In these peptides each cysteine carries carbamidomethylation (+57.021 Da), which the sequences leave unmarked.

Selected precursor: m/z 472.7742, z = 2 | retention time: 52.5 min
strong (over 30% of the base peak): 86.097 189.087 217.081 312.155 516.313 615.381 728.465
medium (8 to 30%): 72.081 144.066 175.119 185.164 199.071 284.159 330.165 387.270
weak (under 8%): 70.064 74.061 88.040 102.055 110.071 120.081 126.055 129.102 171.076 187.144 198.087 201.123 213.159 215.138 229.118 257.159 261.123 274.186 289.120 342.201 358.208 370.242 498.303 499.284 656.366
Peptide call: DTLVELVR
Estimated confidence: 0.99
Other possibilities: none close
PTMs: none
Monoisotopic mass: 943.5338 Da
Mass error: +0.0 ppm
Intensity explained: 88%
Cleavages seen: 6 of 7
Protein: Uncharacterized protein (SMACR_05982, A0A8S8ZY64)
Protein positions: 127-134
Species: Sordaria macrospora
Observed mass: 943.534 Da
Assigned peaks: immonium V (72.081), immonium T (74.061), immonium L/I (86.097), a1 (88.040), immonium E (102.055), y1 (175.119), internal LV-CO (185.164), internal TL-CO (187.144), a2 (189.087), b2-H2O (199.071), internal VE-CO (201.123), internal LV (213.159), internal TL (215.138), b2 (217.081), internal VE (229.118), y2-NH3 (257.159), y2 (274.186), b3-H2O (312.155), b3 (330.165), internal LVE (342.201), y3-NH3 (370.242), y3 (387.270), y4-H2O (498.303), y4-NH3 (499.284), y4 (516.313), y5 (615.381), y6 (728.465)

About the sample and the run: Sample source (organism): Sordaria macrospora. The digestion used trypsin.